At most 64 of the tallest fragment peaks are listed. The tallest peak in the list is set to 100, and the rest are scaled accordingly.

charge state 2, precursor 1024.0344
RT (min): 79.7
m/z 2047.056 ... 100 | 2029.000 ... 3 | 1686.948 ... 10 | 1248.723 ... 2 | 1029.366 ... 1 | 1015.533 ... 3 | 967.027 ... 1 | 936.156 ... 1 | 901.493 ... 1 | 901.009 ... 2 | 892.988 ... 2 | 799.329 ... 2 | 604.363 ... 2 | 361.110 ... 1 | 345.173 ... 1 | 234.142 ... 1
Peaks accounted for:
234.142,y2
604.363,y5
1248.723,y11
1686.948,y15
901.009,y16(2+)
799.329,b7
345.173,y3-H2O
1015.533,p-NH3(2+)
2047.056,p
Sequence: DMNPNNIITLMSVLKESK
Confidence: highly likely, 90%
Chemical formula: C87H151N23O29S2
Intensity explained: 91%
Cleavages seen: 5 of 17
Species: Flavobacterium johnsoniae

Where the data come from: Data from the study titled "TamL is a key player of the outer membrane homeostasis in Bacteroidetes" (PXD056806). Biological source: Flavobacterium johnsoniae. The sample: medium: CYE medium. Proteolysis was carried out with trypsin. The mass spectrometer was timsTOF Pro.